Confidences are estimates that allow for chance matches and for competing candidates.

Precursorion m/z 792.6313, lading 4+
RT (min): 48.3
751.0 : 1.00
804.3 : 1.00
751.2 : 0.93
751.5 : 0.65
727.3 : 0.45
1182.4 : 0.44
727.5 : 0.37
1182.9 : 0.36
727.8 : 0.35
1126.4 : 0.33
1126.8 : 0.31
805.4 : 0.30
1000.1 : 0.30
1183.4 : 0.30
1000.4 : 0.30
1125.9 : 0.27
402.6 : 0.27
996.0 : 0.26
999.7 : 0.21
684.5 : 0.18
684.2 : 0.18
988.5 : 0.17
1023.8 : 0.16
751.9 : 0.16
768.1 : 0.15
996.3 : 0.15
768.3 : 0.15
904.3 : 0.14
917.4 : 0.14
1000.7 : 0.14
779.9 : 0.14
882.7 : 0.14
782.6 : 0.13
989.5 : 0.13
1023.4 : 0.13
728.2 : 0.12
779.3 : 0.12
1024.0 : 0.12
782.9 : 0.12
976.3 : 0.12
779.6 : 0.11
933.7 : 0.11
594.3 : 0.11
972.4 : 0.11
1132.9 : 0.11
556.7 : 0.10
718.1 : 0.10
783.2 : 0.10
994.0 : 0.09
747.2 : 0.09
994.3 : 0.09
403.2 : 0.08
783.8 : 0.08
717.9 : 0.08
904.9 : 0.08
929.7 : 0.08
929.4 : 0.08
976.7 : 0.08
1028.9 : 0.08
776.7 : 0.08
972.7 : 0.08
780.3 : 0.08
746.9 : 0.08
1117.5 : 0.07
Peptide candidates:
- VAAEDWKKGETFSC[Carbamidomethyl]M[Oxidation]VGHEALPLAFTQK selected as M+1, moderate
- VAAEDWKKGETFSC[Carbamidomethyl]MVGH[Oxidation]EALPLAFTQK selected as M+1, very low
Too few site-determining ions to place the modification firmly.
Precursor neutral mass: 3166.496 Da (M+1 peak)
Peak identities, assuming the first:
* 594.3 = y5
* 804.3 = y7
* 917.4 = y8
* 988.5 = y9
* 1117.5 = y10
* 779.9 = y14^2
* 976.7 = y17^2
* 747.2 = y20^3
* 999.7 = y26^3
* 1023.4 = y27^3
* 684.2 = b18^3
* 727.3 = b19^3
* 1125.9 = b20^2
* 751.0 = b20^3
* 1182.4 = b21^2
* 989.5 = y9 M+1

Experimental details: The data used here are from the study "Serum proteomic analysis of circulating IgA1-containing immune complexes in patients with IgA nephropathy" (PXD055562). This one is from Homo sapiens. The digesting enzyme was trypsin. Recorded with CID fragmentation (instrument: LTQ Orbitrap Velos). Fragment masses are of low resolution, good to about 0.5 m/z.